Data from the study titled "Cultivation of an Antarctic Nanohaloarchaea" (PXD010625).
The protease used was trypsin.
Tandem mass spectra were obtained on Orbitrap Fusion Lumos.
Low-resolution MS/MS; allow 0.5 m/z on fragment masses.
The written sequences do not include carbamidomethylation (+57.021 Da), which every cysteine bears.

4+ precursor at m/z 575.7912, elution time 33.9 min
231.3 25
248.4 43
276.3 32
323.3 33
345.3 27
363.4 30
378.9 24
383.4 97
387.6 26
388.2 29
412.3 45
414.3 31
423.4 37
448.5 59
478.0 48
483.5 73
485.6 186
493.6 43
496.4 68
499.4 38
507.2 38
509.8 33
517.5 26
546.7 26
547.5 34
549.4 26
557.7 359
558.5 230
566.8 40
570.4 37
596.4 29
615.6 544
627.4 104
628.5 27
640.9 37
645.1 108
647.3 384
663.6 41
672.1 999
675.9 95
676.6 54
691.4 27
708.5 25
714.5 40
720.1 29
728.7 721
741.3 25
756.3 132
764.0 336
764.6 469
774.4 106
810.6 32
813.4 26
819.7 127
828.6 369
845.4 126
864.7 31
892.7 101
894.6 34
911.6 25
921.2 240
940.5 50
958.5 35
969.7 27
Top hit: QFSPGGAEALIDERDAFIAHR
ID confidence: near certain
Close rivals: none found
PTMs: none; Molecular formula: C101H154N30O32; Calculated monoisotopic mass: 2299.1345 Da; Error: +0.5 ppm; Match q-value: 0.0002; Observed mass: 2299.136 Da
Matched peaks: y11^2 672.1; y12^2 728.7; y10^2 615.6; y14^2 828.6; y13^2 764.0; y17^2 921.2; b8-H2O 756.3; y14-H2O^2 819.7; b9 845.4; b7 645.1; b8 774.4; b7-H2O 627.4; y16^2 892.7; y3 383.4; y19^3 675.9; y4 496.4; y6 714.5; b10 958.5; b2 276.3; b3 363.4; b7-H2O+i 628.5; y18^2 969.7